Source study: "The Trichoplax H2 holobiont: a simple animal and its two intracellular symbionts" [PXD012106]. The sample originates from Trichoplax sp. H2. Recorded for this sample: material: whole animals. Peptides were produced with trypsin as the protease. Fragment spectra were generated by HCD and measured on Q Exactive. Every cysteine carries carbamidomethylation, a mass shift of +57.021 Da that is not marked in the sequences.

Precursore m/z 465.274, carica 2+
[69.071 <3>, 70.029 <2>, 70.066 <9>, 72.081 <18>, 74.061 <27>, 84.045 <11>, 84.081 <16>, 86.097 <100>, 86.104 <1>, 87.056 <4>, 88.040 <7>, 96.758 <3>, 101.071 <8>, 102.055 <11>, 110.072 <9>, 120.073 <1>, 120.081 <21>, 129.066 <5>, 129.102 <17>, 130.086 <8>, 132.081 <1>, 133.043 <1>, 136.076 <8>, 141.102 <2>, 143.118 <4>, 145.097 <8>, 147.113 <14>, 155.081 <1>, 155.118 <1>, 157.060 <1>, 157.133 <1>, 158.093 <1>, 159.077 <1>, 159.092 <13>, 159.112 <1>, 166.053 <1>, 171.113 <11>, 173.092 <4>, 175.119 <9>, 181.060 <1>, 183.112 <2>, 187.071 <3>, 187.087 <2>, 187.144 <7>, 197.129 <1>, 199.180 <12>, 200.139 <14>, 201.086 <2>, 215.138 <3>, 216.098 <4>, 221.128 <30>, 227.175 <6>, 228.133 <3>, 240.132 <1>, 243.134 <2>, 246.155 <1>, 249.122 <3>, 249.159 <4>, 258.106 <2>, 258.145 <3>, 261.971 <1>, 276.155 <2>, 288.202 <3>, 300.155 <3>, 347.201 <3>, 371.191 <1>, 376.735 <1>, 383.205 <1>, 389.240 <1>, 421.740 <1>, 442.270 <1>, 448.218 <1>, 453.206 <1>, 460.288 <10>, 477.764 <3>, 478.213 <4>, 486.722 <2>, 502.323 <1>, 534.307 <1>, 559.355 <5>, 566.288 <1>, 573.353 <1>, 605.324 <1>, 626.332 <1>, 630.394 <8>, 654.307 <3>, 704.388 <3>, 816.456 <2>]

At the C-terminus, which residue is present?
Arginine (R)

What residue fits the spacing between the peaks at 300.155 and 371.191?
Spacing 71.036 -> alanine (A), residue mass 71.037.

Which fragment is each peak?
- immonium L/I, 86.097
- immonium T, 74.061
- immonium V, 72.081
- immonium E-18, 84.045
- immonium E, 102.055
- b2, 171.113
- y4, 460.288
- y1, 175.119
- y6, 630.394
- y5, 559.355
- a2, 143.118
- b3, 300.155
- y3, 347.201
- GEA internal, 258.106
- y8, 816.456
- y1-17, 158.093
- y4-18, 442.270
- y2, 246.155
- b4, 371.191

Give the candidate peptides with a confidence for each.
LGEAVLTAR, 99%